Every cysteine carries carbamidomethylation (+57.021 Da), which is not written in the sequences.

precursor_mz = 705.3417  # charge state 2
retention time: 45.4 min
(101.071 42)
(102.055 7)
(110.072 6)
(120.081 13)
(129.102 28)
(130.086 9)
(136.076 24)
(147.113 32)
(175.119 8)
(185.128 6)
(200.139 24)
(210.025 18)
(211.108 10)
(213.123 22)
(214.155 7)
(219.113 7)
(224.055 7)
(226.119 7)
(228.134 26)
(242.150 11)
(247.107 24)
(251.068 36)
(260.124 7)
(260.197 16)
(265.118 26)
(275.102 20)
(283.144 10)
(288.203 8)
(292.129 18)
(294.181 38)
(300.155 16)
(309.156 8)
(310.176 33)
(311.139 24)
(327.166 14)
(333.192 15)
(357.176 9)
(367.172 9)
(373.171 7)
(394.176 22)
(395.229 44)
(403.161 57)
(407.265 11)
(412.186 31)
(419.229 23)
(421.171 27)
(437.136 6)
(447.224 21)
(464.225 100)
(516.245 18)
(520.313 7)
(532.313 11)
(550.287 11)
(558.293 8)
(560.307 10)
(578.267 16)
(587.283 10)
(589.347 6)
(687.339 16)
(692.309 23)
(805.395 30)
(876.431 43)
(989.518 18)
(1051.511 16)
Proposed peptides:
#1 EYQLAINNPPNH [secure, 99%]
PTMs: none; Elemental formula: C62H92N18O20; Calculated mass: 1408.6735 Da; Precursor error: -3.3 ppm; Cleavages seen: 7 of 11; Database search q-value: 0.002; Protein's organism: Porites lobata; Termini: one end was not made by the enzyme; Order taken from the database: E1-Q3, P10-H12
Labelled peaks:
(101.071 42) imm(Q)
(102.055 7) a1+
(110.072 6) imm(H)
(120.081 13) none
(129.102 28) none
(130.086 9) none
(136.076 24) imm(Y)
(147.113 32) none
(175.119 8) none
(185.128 6) none
(200.139 24) none
(210.025 18) none
(211.108 10) none
(213.123 22) none
(214.155 7) none
(219.113 7) none
(224.055 7) none
(226.119 7) none
(228.134 26) none
(242.150 11) none
(247.107 24) none
(251.068 36) none
(260.124 7) none
(260.197 16) none
(265.118 26) a2+
(275.102 20) b2-H2O+
(283.144 10) none
(288.203 8) none
(292.129 18) none
(294.181 38) none
(300.155 16) none
(309.156 8) int. NPP
(310.176 33) none
(311.139 24) none
(327.166 14) none
(333.192 15) none
(357.176 9) none
(367.172 9) y3+
(373.171 7) none
(394.176 22) none
(395.229 44) none
(403.161 57) b3-H2O+
(407.265 11) none
(412.186 31) none
(419.229 23) none
(421.171 27) b3+
(437.136 6) none
(447.224 21) none
(464.225 100) y4+
(516.245 18) b4-H2O+
(520.313 7) none
(532.313 11) none
(550.287 11) none
(558.293 8) none
(560.307 10) none
(578.267 16) y5+
(587.283 10) b5-H2O+
(589.347 6) none
(687.339 16) none
(692.309 23) y6+
(805.395 30) y7+
(876.431 43) y8+
(989.518 18) y9+
(1051.511 16) none

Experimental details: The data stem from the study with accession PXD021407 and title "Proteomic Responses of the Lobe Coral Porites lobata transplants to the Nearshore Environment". The origin of the sample is Porites lobata. Sample details: material: coral fragment; extract: host S9 post-mitochondrial protein fraction, tryptic digest. Enzymatic digestion was performed using trypsin. Run on Q Exactive, fragmented with HCD.